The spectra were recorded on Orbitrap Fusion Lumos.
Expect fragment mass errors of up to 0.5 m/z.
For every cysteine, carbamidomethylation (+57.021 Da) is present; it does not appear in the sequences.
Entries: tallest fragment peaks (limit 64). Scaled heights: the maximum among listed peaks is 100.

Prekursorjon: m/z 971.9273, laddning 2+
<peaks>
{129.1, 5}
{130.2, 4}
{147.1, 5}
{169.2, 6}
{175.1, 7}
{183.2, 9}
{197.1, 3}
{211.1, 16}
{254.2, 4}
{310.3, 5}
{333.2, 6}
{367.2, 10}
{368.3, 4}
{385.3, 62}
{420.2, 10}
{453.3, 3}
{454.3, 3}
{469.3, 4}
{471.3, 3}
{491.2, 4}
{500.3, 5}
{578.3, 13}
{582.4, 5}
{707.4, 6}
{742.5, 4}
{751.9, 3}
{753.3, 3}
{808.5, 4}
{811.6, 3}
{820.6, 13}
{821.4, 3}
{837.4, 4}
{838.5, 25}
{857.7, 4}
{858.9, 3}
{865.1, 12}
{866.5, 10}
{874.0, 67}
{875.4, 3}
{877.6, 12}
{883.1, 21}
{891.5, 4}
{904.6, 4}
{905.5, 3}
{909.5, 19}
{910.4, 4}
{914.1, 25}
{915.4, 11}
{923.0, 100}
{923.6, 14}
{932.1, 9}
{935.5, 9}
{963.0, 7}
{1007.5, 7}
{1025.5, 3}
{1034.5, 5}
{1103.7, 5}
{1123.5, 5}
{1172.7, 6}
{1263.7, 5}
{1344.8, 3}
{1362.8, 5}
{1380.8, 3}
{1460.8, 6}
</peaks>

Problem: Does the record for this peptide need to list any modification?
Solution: Yes, the following: phosphorylation on S8.

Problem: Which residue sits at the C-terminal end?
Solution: It is lysine (K).

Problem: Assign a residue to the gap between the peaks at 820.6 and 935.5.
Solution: The distance between the peaks is 114.9, which fits the residue mass of aspartate (D), 115.0.

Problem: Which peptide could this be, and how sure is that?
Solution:
1) LPVGSQCS[Phospho]VDLESASGEK (prob. 99%)

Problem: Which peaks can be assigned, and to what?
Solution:
129.1  y1-H2O
147.1  y1
183.2  a2
211.1  b2
310.3  b3
333.2  y3
367.2  b4
420.2  y4
454.3  b5
491.2  y5
578.3  y6
582.4  b6
707.4  y7
742.5  b7
811.6  b8-H3PO4
820.6  y8
821.4  y8 iso1
866.5  y17-H3PO4(2+)
891.5  b8-H2O
909.5  b8
915.4  y17(2+)
923.0  parent-H3PO4(2+)
935.5  y9
963.0  parent-H2O(2+)
1025.5  b10-H3PO4
1034.5  y10
1103.7  y11-H3PO4
1123.5  b10
1263.7  y12-H3PO4

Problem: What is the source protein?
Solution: Tenascin (TNC, P24821), residues 58 to 75.

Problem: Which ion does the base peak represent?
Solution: m/z: 923.0 | Ion: parent-H3PO4(2+) | Description: the whole peptide after loss of phosphoric acid

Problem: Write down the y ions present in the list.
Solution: y1, y3, y4, y5, y6, y7, y8, y9, y10 and y17.